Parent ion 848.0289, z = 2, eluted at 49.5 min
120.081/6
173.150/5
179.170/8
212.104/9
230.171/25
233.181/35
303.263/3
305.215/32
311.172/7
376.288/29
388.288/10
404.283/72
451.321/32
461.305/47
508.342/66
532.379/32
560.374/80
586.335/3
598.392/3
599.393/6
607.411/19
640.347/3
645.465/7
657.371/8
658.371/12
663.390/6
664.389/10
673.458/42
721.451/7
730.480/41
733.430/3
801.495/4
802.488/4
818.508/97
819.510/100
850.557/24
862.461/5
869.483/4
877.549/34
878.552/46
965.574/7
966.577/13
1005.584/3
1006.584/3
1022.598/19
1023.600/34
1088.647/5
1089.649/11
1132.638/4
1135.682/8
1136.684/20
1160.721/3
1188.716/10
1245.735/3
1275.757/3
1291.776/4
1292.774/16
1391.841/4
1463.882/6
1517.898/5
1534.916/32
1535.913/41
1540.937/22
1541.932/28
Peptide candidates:
* (tmtpro)-VGVIGFPNVGK(tmtpro)	confident
Modifications: a TMTpro tag on the N-terminus and a TMTpro tag on K11
Molecular formula: C67[13C]14H133N15[15N]4O19
Mass error: +3.3 ppm
Intensity explained: 62%
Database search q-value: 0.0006
Taxon: Homo sapiens
Residues the ladder does not order: none
Peak assignments: imm(F) at 120.081; internal-PN at 212.104; whole tag at 305.215; internal-PNV at 311.172; a1 at 376.288; b1 at 404.283; y1 at 451.321; b2 at 461.305; y2 at 508.342; a3 at 532.379; b3 at 560.374; y3 at 607.411; a4 at 645.465; b4 at 673.458; y4 at 721.451; b5 at 730.480; y5 at 818.508; y5 13C at 819.510; b6 at 877.549; y6 at 965.574; y7 at 1022.598; b8 at 1088.647; y8 at 1135.682; y10 at 1291.776

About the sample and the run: Sample from Homo sapiens. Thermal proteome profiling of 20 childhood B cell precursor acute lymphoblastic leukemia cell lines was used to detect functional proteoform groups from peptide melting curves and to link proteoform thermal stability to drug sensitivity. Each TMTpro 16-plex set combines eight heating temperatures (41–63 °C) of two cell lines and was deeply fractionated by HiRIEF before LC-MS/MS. Conditions of this sample: material: cells; health: childhood B cell precursor acute lymphoblastic leukemia; extract: soluble protein after heat treatment; fraction: 56. The peptides result from digestion with trypsin. Spectra from Q Exactive HF, fragmentation method HCD.